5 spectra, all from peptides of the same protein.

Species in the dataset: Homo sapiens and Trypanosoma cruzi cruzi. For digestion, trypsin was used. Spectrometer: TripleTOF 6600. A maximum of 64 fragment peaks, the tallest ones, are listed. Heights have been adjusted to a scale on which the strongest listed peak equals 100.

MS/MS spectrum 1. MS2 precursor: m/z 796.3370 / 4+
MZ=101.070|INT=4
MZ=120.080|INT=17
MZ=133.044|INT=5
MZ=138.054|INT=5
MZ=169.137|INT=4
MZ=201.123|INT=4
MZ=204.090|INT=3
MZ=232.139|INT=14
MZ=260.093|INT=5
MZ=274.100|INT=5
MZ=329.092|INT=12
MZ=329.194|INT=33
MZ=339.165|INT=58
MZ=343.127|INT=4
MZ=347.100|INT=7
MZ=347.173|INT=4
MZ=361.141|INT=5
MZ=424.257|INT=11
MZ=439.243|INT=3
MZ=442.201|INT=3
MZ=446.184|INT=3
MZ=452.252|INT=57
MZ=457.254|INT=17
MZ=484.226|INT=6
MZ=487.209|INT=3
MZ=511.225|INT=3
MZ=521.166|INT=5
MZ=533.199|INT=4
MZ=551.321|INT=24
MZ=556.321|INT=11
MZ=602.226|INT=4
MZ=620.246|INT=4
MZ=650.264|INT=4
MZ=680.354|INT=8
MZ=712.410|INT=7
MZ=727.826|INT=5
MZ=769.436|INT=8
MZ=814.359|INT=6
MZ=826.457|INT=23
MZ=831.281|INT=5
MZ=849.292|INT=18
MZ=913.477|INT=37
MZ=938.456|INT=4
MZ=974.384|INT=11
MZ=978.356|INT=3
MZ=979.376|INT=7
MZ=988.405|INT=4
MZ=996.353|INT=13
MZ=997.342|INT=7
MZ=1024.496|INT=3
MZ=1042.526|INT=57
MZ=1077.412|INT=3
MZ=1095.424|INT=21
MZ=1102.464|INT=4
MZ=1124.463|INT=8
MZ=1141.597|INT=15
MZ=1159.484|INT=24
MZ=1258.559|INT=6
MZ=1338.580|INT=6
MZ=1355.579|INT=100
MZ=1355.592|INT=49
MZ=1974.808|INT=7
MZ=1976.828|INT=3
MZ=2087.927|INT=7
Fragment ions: 232.139 = y2; 347.173 = y3; 484.226 = y4; 814.359 = y7; 974.384 = y8; 1102.464 = y9; 1159.484 = y10; 1258.559 = y11; 1355.592 = y12; 727.826 = y13^2+; 1974.808 = y18; 2087.927 = y19; 347.100 = b3; 849.292 = b8; 996.353 = b9; 1095.424 = b10; 1338.580 = y12-NH3; 329.092 = b3-H2O; 831.281 = b8-H2O; 978.356 = b9-H2O; 1077.412 = b10-H2O; 101.070 = immonium Q; 120.080 = immonium F; 133.044 = immonium C(cam)
Top candidate: EGC[+57.0215]VC[+57.0215]DAGFVLSGDTC[+57.0215]VPVGQC[+57.0215]GC[+57.0215]LHDGR
Reliability: 0.99

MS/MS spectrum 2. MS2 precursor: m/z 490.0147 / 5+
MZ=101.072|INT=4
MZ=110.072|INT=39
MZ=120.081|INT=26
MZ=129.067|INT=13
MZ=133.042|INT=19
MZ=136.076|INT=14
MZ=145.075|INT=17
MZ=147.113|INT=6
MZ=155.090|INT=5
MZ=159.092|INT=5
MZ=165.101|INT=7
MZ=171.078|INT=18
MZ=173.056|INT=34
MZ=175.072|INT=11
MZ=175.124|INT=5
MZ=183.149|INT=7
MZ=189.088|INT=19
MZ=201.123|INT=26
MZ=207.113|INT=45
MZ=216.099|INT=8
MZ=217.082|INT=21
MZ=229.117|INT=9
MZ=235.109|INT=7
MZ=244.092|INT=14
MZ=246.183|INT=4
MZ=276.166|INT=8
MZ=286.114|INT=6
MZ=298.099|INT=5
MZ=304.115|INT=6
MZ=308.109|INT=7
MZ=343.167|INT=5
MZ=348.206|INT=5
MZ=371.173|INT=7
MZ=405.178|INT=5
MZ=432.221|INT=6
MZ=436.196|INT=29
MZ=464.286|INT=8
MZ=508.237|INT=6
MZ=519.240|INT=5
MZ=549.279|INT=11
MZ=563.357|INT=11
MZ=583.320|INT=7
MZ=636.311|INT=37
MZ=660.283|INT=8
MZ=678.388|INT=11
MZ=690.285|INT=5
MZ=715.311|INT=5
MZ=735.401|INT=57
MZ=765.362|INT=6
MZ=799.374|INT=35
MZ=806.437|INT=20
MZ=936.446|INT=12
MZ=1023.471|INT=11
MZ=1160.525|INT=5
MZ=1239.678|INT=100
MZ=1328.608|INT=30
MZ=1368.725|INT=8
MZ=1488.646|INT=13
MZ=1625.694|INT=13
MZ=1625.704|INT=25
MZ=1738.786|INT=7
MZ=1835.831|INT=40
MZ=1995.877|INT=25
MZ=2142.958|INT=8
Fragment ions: 276.166 = y2; 436.196 = y3; 549.279 = y4; 636.311 = y5; 799.374 = y6; 936.446 = y7; 1023.471 = y8; 1160.525 = y9; 1328.608 = y11; 1488.646 = y12; 1625.704 = y13; 1738.786 = y14; 1835.831 = y15; 1995.877 = y16; 2142.958 = y17; 217.082 = b2; 304.115 = b3; 189.088 = a2; 201.123 = internal SI; 207.113 = internal SF-CO; 235.109 = internal SF; 298.099 = internal HC[+57.0215]; 371.173 = internal C[+57.0215]PL; 110.072 = immonium H; 120.081 = immonium F; 133.042 = immonium C(cam); 136.076 = immonium Y
Top candidate: TDSFC[+57.0215]PLHC[+57.0215]PAHSHYSIC[+57.0215]TR
Reliability: 0.99

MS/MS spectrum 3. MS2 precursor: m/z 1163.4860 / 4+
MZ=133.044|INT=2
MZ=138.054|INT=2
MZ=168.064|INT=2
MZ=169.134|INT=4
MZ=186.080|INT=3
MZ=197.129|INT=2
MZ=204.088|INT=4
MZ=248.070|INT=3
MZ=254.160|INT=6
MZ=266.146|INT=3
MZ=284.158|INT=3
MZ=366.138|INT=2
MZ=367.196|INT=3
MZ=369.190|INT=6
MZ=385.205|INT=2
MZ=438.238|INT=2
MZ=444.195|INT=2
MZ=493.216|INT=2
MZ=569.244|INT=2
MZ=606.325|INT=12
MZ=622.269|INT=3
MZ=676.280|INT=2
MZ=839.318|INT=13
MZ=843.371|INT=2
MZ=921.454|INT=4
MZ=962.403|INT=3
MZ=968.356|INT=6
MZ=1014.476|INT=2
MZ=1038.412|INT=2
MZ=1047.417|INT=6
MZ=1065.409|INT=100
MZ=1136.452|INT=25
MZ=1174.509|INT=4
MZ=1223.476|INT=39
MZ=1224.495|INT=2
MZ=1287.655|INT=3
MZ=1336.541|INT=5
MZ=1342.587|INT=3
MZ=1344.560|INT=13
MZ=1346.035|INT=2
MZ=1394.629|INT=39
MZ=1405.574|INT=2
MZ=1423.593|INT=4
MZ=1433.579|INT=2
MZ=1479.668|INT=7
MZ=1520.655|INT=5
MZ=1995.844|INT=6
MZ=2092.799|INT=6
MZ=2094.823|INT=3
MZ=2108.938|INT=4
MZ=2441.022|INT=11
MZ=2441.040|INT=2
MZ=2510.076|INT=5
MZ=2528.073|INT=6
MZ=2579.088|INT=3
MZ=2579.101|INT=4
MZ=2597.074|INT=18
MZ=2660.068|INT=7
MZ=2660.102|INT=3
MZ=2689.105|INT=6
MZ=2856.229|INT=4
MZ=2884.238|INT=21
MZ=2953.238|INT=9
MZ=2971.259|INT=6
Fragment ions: 493.216 = y4; 622.269 = y5; 839.318 = y7; 968.356 = y8; 1065.409 = y9; 1136.452 = y10; 1223.476 = y11; 1336.541 = y12; 1423.593 = y13; 1520.655 = y14; 254.160 = b2; 369.190 = b3; 676.280 = b5; 1014.476 = b8; 1174.509 = b9; 1342.587 = b11; 1479.668 = b12; 1995.844 = b16; 2108.938 = b17; 2441.022 = b20; 2528.073 = b21; 843.371 = b21^3+; 1344.560 = b22^2+; 2884.238 = b24; 2971.259 = b25; 1047.417 = y9-H2O; 1405.574 = y13-H2O; 2510.076 = b21-H2O; 1433.579 = b24-H2O^2+; 2953.238 = b25-H2O; 169.134 = internal PV-CO; 197.129 = internal PV; 248.070 = internal SC[+57.0215]; 284.158 = internal PVS; 133.044 = immonium C(cam)
Top candidate: RPDFC[+57.0215]PLQC[+57.0215]PAHSHYELC[+57.0215]GDSC[+57.0215]PVSC[+57.0215]PSLSAPEGC[+57.0215]ESAC[+57.0215]R
Reliability: 0.99

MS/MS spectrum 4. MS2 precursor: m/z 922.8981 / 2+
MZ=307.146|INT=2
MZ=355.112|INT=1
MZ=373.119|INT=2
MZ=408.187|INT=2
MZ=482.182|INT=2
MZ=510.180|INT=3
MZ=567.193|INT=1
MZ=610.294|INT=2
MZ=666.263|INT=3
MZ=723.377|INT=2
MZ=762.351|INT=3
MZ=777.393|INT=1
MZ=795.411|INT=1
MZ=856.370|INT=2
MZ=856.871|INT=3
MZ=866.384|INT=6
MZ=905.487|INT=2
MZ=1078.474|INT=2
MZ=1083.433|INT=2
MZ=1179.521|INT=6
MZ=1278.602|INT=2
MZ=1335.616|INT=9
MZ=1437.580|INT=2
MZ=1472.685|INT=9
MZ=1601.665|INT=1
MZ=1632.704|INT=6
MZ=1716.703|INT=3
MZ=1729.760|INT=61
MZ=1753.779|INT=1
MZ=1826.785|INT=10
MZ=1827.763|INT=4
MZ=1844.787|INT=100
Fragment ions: 307.146 = y2; 408.187 = y3; 762.351 = y6; 1078.474 = y8; 1179.521 = y9; 1278.602 = y10; 1335.616 = y11; 1472.685 = y12; 1632.704 = y13; 1729.760 = y14; 373.119 = b3; 510.180 = b4; 567.193 = b5; 666.263 = b6; 1083.433 = b9; 1437.580 = b12; 856.370 = y14-H2O^2+; 856.871 = y14-NH3^2+; 355.112 = b3-H2O; 482.182 = a4; 1844.787 = precursor
Top candidate: DPC[+57.0215]HGVTC[+57.0215]RPQETC[+57.0215]K
Reliability: 0.99

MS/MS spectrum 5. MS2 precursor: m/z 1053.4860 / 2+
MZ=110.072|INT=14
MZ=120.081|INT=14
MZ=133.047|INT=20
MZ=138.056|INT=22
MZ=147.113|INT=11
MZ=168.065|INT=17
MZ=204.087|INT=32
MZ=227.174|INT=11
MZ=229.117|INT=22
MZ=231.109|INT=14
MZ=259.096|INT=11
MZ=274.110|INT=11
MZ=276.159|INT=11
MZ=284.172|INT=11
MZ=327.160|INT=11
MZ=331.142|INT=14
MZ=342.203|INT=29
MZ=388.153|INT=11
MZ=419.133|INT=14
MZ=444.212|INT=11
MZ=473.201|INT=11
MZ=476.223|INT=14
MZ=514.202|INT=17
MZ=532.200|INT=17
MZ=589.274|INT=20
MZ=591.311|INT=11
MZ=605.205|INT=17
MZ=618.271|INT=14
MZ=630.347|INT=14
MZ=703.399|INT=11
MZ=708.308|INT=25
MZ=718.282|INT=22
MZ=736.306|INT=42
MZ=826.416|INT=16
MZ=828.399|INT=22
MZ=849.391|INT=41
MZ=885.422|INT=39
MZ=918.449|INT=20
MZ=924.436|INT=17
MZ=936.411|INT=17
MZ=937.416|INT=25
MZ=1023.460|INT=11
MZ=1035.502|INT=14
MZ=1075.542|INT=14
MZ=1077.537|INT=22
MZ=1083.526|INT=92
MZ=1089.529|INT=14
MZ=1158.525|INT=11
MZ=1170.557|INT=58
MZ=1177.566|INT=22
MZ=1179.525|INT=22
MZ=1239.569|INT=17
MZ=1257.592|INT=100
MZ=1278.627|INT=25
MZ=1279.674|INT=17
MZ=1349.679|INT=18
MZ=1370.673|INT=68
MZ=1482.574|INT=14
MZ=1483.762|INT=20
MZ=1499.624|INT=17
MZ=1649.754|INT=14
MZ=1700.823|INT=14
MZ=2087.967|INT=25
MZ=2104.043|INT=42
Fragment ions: 147.113 = y1; 284.172 = y2; 618.271 = y5; 828.399 = y7; 885.422 = y8; 1083.526 = y10; 1170.557 = y11; 1257.592 = y12; 1370.673 = y13; 1483.762 = y14; 1700.823 = y16; 924.436 = y17^2+; 259.096 = b2; 736.306 = b6; 849.391 = b7; 936.411 = b8; 1023.460 = b9; 514.202 = y4-NH3; 1239.569 = y12-H2O; 388.153 = b3-H2O; 605.205 = b5-H2O; 718.282 = b6-H2O; 708.308 = a6; 227.174 = internal LL; 331.142 = internal C[+57.0215]GL; 110.072 = immonium H; 120.081 = immonium F
Top candidate: EEFC[+57.0215]GLLSSPTGPLSSC[+57.0215]HK
Reliability: 0.99

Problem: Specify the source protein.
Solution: IgGFc-binding protein (FCGBP, Q9Y6R7, Homo sapiens).